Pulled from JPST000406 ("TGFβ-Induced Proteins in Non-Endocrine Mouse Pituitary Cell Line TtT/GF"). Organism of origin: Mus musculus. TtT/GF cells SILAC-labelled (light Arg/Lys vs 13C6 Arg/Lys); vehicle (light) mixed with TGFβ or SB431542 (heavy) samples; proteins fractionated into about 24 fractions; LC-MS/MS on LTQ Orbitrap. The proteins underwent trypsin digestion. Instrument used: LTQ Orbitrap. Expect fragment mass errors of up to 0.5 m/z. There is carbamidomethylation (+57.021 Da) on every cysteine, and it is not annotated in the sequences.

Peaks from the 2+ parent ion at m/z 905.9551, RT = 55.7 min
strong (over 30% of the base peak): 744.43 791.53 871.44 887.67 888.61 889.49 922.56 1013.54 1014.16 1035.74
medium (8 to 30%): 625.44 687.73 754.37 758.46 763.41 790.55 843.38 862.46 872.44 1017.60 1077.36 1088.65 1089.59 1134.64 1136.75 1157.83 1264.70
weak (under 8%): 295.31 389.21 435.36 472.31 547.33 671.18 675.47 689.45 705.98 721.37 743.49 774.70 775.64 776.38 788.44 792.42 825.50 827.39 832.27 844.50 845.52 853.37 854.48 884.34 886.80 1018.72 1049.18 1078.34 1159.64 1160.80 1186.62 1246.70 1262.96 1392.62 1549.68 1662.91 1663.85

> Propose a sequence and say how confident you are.
FSALQQTLPAENTDNR[Label:13C(6)] 99%

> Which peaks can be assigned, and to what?
  922.56 y8
  889.49 b8
  871.44 b8-H2O
  1035.74 y9
  1136.75 y10
  872.44 b8-H2O iso1
  625.44 y5
  1017.60 y9-H2O
  758.46 b7-H2O
  1264.70 y11
  754.37 y6
  675.47 b6
  1663.85 y15
  547.33 b5
  1392.62 y12
  1186.62 b11
  776.38 b7
  295.31 y2
  1246.70 y11-H2O
  825.50 y7

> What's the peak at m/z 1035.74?
mz=1035.74; ion=y9; description=the last 9 residues (LPAENTDNR), charge 1+

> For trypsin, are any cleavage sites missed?
Zero.

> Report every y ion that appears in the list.
y2, y5, y6, y7, y8, y9, y10, y11, y12 and y15.

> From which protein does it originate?
Eukaryotic translation initiation factor 4 gamma 1 (Eif4g1, Q6NZJ6), residues 1125 to 1140.